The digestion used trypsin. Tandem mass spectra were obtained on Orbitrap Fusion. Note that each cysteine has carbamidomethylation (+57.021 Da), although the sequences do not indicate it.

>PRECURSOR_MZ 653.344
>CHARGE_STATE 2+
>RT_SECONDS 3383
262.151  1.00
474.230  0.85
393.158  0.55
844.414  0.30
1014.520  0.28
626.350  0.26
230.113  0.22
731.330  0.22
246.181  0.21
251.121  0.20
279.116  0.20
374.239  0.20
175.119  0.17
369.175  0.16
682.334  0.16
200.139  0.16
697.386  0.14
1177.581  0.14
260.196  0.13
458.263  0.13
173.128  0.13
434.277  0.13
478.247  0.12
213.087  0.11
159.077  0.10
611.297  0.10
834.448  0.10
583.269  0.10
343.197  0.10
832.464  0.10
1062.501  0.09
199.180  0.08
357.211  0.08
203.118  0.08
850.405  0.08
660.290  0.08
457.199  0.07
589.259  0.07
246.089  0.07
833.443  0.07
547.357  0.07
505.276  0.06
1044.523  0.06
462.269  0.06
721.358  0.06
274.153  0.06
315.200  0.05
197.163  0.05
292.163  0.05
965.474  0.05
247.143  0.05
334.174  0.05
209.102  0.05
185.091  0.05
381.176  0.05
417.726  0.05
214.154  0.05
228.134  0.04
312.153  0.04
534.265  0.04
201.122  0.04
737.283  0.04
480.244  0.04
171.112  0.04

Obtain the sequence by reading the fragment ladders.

Precursor m/z = 653.344, charge = 2+, neutral mass = 1304.673 Da.

Stepping through the y ions from the C-terminus, beginning from water plus a proton (19.018):
y1 175.119: +156.101 = R
y2 262.151: +87.032 = S
y4 474.230: +212.079 = maybe D + P; order not shown
y5 589.259: +115.029 = D
y6 660.290: +71.031 = A
y7 731.330: +71.040 = A
y8 844.414: +113.084 = L/I
y10 1014.520: +170.106 = maybe A + V, or G + L/I; order not shown
y11 1177.581: +163.061 = Y
From the last y ion to the intact peptide (MH+): 128.10 = K

From the N-terminus, the b series, with one proton (1.007) as its origin:
b2 292.163: +291.156 = maybe K + Y; order not shown
b4 462.269: +170.106 = maybe A + V, or G + L/I; order not shown

Result: KY{170.106}LAAD{212.079}SR, incomplete where a mass is shown. Leu and Ile weigh the same, so both are written L.

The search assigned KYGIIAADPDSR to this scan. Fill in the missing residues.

- GI: calculated 170.106, observed 170.106
- PD: calculated 212.080, observed 212.079
The whole peptide comes to 1304.672 Da, against 1304.673 measured.

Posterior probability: 0.99
Labelled peaks: internal GI = 171.112 | y1 = 175.119 | internal DP-CO = 185.091 | internal DP = 213.087 | y2 = 262.151 | b2-H2O = 274.153 | b2 = 292.163 | internal YGI = 334.174 | a4 = 434.277 | y4-NH3 = 457.199 | b4 = 462.269 | y4 = 474.230 | y5 = 589.259 | y6 = 660.290 | y7 = 731.330 | y8 = 844.414 | y10 = 1014.520 | y11 = 1177.581